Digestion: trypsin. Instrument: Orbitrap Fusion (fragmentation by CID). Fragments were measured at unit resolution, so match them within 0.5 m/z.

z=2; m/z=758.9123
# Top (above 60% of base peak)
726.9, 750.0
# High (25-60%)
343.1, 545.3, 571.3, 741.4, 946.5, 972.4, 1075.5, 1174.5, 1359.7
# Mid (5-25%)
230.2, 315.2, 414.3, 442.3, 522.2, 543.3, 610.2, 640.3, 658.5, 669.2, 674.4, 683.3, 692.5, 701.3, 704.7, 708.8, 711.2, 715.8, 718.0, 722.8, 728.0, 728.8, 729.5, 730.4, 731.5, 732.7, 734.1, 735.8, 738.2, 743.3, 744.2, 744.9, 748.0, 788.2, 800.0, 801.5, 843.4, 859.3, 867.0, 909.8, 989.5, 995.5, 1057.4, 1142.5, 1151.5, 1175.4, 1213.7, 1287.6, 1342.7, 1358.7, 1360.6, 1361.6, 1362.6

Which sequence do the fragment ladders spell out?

A precursor at m/z 758.9123 with charge 2+ means a neutral mass of 1515.810 Da.

Here is the y series, read from the C-terminus and starting from water plus a proton (19.018):
y(n) 545.3: +526.3 = residues not identified by this step
y(n) 674.4: +129.1 = E
y(n) 788.2: +113.8 = N
y(n) 859.3: +71.1 = A
y(n) 946.5: +87.2 = S
y(n) 1075.5: +129.0 = E
y(n) 1174.5: +99.0 = V
Last y -> MH+ (whole peptide): 342.3 = L/I with the terminal +229.16

b ions in order from the N-terminus, measured from a proton (1.007):
b1 343.1: +342.1 = L/I with the terminal +229.16
b2 442.3: +99.2 = V
b3 571.3: +129.0 = E
b4 658.5: +87.2 = S
b5 729.5: +71.0 = A
b6 843.4: +113.9 = N
b7 972.4: +129.0 = E
b(n) 1142.5: +170.1 = a gap that could be A + V, or G + L/I
b(n) 1213.7: +71.2 = A
b(n) 1342.7: +129.0 = E
What is left from the last b ion to MH+ less water: 156.1 = R

From these steps alone: [TMT6plex]-LVESANE[gap 170.1]AER. Leu and Ile weigh the same, so both are written L.

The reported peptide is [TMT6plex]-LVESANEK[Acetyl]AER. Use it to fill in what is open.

170.1 = K[Acetyl] (calculated 170.106)
The peptide's calculated mass is 1515.810 Da.

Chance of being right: 99%
Peak identities: a1 at 315.2 | b1 at 343.1 | a2 at 414.3 | b2 at 442.3 | a3 at 543.3 | y4 at 545.3 | b3 at 571.3 | b4-H2O at 640.3 | b4 at 658.5 | y5 at 674.4 | a5 at 701.3 | b5 at 729.5 | precursor-H2O^2 at 750.0 | y6 at 788.2 | b6 at 843.4 | y7 at 859.3 | y8 at 946.5 | b7 at 972.4 | y9-H2O at 1057.4 | y9 at 1075.5 | b8 at 1142.5 | y10 at 1174.5 | y10 isotope at 1175.4 | b9 at 1213.7 | b10 at 1342.7